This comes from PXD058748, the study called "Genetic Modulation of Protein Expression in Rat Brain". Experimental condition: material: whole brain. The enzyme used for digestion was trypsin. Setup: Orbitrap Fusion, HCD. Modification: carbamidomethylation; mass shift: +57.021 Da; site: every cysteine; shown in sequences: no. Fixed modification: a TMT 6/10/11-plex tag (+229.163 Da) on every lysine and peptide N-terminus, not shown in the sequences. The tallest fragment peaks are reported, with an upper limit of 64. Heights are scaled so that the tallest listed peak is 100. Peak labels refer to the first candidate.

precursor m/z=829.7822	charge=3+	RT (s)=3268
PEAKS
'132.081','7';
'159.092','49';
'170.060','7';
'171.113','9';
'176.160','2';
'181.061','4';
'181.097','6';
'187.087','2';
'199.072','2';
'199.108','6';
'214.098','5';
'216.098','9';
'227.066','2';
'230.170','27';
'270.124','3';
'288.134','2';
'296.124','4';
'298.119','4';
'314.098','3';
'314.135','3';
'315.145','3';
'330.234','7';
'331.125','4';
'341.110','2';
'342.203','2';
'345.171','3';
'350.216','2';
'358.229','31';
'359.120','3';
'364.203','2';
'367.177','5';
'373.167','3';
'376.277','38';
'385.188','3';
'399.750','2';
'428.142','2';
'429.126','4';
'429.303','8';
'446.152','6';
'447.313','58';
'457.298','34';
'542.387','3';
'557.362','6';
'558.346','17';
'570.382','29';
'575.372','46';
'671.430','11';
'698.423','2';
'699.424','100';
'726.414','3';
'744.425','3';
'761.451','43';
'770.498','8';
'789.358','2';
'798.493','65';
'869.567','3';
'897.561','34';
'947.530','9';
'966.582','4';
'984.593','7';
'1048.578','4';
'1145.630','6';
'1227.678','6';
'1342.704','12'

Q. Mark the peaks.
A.
- 376.277: y1
- 447.313: y2
- 575.372: y3
- 761.451: y4
- 947.530: y5
- 1048.578: y6
- 1145.630: y7
- 358.229: b1
- 457.298: b2
- 570.382: b3
- 699.424: b4
- 798.493: b5
- 897.561: b6
- 984.593: b7
- 1227.678: b9
- 1342.704: b10
- 557.362: y3-18
- 558.346: y3-17
- 744.425: y4-17
- 966.582: b7-18
- 330.234: a1
- 429.303: a2
- 542.387: a3
- 671.430: a4
- 770.498: a5
- 869.567: a6
- 171.113: internal PT-28
- 181.097: internal PT-18
- 199.108: internal PT
- 216.098: internal SQ
- 270.124: internal TW-18
- 288.134: internal TW
- 296.124: internal DPT-18
- 314.135: internal DPT
- 315.145: internal WQ
- 331.125: internal SQD
- 342.203: internal VLE
- 345.171: internal WW-28
- 359.120: internal QDD
- 367.177: internal PTW-18
- 373.167: internal WW
- 385.188: internal PTW
- 446.152: internal SQDD
- 159.092: Imm-W
- 230.170: whole tag

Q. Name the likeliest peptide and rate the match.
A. QVLEVVSQDDPTWWQAK
Confidence: secure, 99%
Other contenders: none

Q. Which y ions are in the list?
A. y1, y2, y3, y4, y5, y6 and y7.

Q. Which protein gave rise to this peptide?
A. MAGUK p55 subfamily member 3 (Mpp3, O88954), residues 258 to 274; number of other genes with the same peptide: 1.

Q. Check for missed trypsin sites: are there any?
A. No, none.

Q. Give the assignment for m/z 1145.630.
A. The peak at m/z 1145.630 belongs to y7, i.e. the last 7 residues (PTWWQAK), charge 1+.